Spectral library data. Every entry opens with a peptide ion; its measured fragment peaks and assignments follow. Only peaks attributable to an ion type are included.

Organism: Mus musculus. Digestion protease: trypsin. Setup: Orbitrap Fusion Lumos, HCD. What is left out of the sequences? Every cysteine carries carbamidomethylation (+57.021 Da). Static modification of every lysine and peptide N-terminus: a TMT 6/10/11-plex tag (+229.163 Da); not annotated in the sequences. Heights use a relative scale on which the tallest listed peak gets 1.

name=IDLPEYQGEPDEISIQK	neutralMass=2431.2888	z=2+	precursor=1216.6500
#m/z (Th),abundance,ion
136.076,0.023,imm. Y
213.087,0.029,internal-PD
227.102,0.064,internal-PE
230.170,0.466,tag ion
292.129,0.017,internal-YQ
315.259,0.092,a1
342.129,0.082,internal-EPD
343.254,0.122,b1
376.276,0.185,y1
390.166,0.034,internal-PEY
455.213,0.034,internal-DLPE
458.281,1.000,b2
486.324,0.021,y2-H2O
487.308,0.028,y2-NH3
504.334,0.200,y2
518.224,0.032,internal-PEYQ
542.245,0.019,internal-PDEIS
543.370,0.090,a3
571.365,0.260,b3
617.418,0.085,y3
668.418,0.040,b4
704.288,0.036,internal-PEYQGE
704.450,0.197,y4
769.465,0.055,a5
797.460,0.161,b5
817.534,0.069,y5
928.566,0.038,y6-H2O
932.528,0.052,a6
946.576,0.087,y6
960.523,0.069,b6
1060.587,0.025,a7
1061.594,0.026,y7
1088.581,0.072,b7
1145.601,0.041,b8
1146.606,0.045,b8 13C
1158.655,0.216,y8
1208.145,0.017,parent-NH3 2+
1246.648,0.039,a9
1274.644,0.110,b9
1344.719,0.074,y10
1345.721,0.085,y10 13C
1455.752,0.019,y11-NH3
1456.754,0.021,y11-NH3 13C
1486.722,0.025,b11
1487.727,0.028,b11 13C
1615.765,0.017,b12
1616.767,0.032,b12 13C
1861.937,0.020,y14
Reliability: confident, 99%

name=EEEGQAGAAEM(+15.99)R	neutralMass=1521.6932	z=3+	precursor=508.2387
#m/z (Th),abundance,ion
226.102,0.134,y3 2+
230.170,0.151,tag ion
258.156,0.279,y2-CH4SO
387.199,0.176,y3-CH4SO
451.195,0.168,y3
458.237,0.443,y4-CH4SO
488.256,0.712,b2
522.235,0.344,y4
529.274,0.229,y5-CH4SO
586.294,1.000,y6-CH4SO
589.304,0.184,a3
617.298,0.832,b3
650.295,0.292,y6
656.310,0.149,b4-H2O
657.333,0.326,y7-CH4SO
674.320,0.540,b4
721.328,0.296,y7
774.381,0.198,a5
802.377,0.571,b5
Reliability: confident, 99%

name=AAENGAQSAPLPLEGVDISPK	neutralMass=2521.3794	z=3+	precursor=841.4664
#m/z (Th),abundance,ion
183.149,0.351,internal-PL-CO
211.144,0.254,internal-PL
230.170,0.195,tag ion
301.208,0.066,b1
308.197,0.030,internal-PLP
340.187,0.172,internal-PLE
372.245,0.097,b2
376.276,0.277,y1
397.209,0.139,internal-PLEG
401.167,0.033,internal-EGVD
473.329,1.000,y2
496.277,0.059,internal-PLEGV
501.288,0.168,b3
542.351,0.048,y3-H2O
560.361,0.581,y3
611.304,0.172,internal-PLEGVD
615.330,0.160,b4
642.375,0.029,y10 2+
654.341,0.037,b5-H2O
672.352,0.467,b5
673.445,0.316,y4
715.394,0.175,a6
726.362,0.045,b6-NH3
743.389,0.677,b6
788.472,0.386,y5
843.453,0.086,a7
871.448,0.384,b7
887.541,0.069,y6
930.485,0.095,a8
940.469,0.240,b8-H2O
944.562,0.275,y7
958.479,0.451,b8
1001.521,0.147,a9
1011.506,0.262,b9-H2O
1012.496,0.076,b9-NH3
1029.516,0.687,b9
1055.593,0.038,y8-H2O
1073.604,0.121,y8
1126.569,0.087,b10
1186.687,0.041,y9
1211.657,0.124,a11
1239.653,0.280,b11
1265.730,0.032,y10-H2O
1283.741,0.224,y10
1493.878,0.050,y12
Reliability: confident, 99%

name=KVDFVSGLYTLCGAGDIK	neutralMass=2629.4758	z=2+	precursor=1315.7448
#m/z (Th),abundance,ion
230.170,0.640,tag ion
376.276,0.416,y1
489.360,0.772,y2
559.433,0.126,a1
587.428,0.466,b1
604.387,0.087,y3
658.501,0.099,a2
661.408,0.211,y4
686.496,0.147,b2
732.444,0.069,y5
734.434,0.055,b9 2+
775.953,0.080,b10-H2O 2+
784.959,0.041,b10 2+
789.467,0.174,y6
801.523,1.000,b3
920.597,0.170,a4
948.591,0.286,b4
949.498,0.233,y7
1019.665,0.142,a5
1047.660,0.276,b5
1062.580,0.196,y8
1116.682,0.083,b6-H2O
1134.693,0.125,b6
1163.629,0.141,y9
1191.713,0.197,b7
1276.803,0.169,a8
1304.797,0.223,b8
1306.738,0.079,parent-H2O 2+
1326.693,0.111,y10
1439.868,0.053,a9
1467.860,0.174,b9
1496.799,0.071,y12
1540.909,0.044,a10
1550.900,0.057,b10-H2O
1568.908,0.098,b10
1583.829,0.142,y13
1681.990,0.075,b11
1829.966,0.082,y15
Reliability: confident, 99%